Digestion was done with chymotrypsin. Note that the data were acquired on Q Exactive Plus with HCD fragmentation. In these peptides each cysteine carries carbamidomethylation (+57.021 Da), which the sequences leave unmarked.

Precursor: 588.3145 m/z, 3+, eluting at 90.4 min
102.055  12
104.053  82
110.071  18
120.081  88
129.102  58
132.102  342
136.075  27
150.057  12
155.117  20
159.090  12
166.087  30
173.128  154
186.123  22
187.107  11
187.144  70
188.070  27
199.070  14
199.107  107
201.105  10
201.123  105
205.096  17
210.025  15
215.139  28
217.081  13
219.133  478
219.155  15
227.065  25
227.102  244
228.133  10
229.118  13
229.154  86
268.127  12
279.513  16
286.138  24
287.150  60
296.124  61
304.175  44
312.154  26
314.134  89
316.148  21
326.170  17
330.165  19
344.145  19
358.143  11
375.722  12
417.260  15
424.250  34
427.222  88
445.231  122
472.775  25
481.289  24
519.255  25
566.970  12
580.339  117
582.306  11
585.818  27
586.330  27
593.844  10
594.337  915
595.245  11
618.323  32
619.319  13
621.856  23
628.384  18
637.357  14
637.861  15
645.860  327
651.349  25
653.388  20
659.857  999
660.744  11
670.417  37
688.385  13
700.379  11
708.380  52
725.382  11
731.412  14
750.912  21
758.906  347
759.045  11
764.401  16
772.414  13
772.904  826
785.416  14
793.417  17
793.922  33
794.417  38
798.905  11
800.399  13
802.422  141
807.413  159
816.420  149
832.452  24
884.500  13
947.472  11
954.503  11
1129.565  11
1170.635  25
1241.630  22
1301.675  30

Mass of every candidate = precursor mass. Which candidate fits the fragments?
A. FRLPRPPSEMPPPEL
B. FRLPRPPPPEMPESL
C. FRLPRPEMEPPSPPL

Option B: FRLPRPPPPEMPESL. b and y ions matched to peaks: 5 for A, 12 for B and 6 for C.

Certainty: 99%
Interpreted peaks: 132.102 = y1, 219.133 = y2, 445.231 = y4, 304.175 = b2, 417.260 = b3, 670.417 = b5, 481.289 = b8(2+), 594.337 = b10(2+), 659.857 = b11(2+), 708.380 = b12(2+), 772.904 = b13(2+), 816.420 = b14(2+), 201.123 = y2-H2O, 330.165 = y3-H2O, 427.222 = y4-H2O, 287.150 = b2-NH3, 653.388 = b5-NH3, 375.722 = b6-NH3(2+), 424.250 = b7-NH3(2+), 472.775 = b8-NH3(2+), 1170.635 = b10-NH3, 585.818 = b10-NH3(2+), 1301.675 = b11-NH3, 651.349 = b11-NH3(2+), 807.413 = b14-H2O(2+), 582.306 = prec-H2O(3+), 199.070 = internal-ES-H2O, 199.107 = internal-PE-CO, 217.081 = internal-ES, 227.102 = internal-PE, 296.124 = internal-PES-H2O, 314.134 = internal-PES, 358.143 = internal-PEM, 102.055 = imm(E), 104.053 = imm(M), 120.081 = imm(F)